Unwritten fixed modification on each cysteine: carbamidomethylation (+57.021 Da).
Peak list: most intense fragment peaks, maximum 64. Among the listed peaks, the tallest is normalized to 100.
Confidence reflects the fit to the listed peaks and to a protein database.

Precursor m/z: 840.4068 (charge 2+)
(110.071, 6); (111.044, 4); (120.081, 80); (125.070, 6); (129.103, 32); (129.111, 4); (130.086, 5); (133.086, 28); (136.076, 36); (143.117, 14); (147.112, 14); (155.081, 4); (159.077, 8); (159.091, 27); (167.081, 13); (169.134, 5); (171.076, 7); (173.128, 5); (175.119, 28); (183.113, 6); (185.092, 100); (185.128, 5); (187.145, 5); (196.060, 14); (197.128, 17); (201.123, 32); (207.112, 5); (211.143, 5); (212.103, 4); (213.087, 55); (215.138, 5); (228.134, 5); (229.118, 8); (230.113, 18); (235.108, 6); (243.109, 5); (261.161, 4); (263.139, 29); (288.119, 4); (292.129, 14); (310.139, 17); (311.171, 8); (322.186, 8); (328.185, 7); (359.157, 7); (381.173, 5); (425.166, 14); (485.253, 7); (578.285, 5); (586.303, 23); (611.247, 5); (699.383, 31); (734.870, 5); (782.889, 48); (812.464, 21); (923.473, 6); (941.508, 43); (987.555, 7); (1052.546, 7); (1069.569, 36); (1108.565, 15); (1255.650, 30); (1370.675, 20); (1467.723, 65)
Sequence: DPPDWQEILTYFR - 0.99
Formula: C79H110N18O23
Calculated mass: 1678.7991 Da
Precursor mass error: -0.0 ppm
Intensity explained: 67%
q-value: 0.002
Taxon: Homo sapiens
Measured neutral mass: 1678.799 Da
Stretches of unproven order: none
Fragment annotation:
y1 +R: 175.119
y2 +F: 322.186
y3 +Y: 485.253
y4 +T: 586.303
y5 +L: 699.383
y6 +I: 812.464
y7 +E: 941.508
y8 +Q: 1069.569
y9 +W: 1255.650
y10 +D: 1370.675
y11 +P: 1467.723
y12^2+ +P: 782.889
b2 +DP: 213.087
b3 +P: 310.139
b4 +D: 425.166
b5 +W: 611.247
y8-NH3: 1052.546
b3-H2O: 292.129
a2: 185.092
int(LT-CO): 187.145
int(LT-H2O): 197.128
int(LT): 215.138
immonium F: 120.081
immonium Y: 136.076
immonium W: 159.091

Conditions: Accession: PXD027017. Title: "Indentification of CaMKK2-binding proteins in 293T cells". Organism: Homo sapiens. Sample details: strain: HEK293T; material: cells; genotype: Flag empty vector; treatment: pull-down control (Flag empty vector); extract: anti-Flag immunoprecipitate. The sample was digested using trypsin. Instrument: Q Exactive (fragmentation by HCD).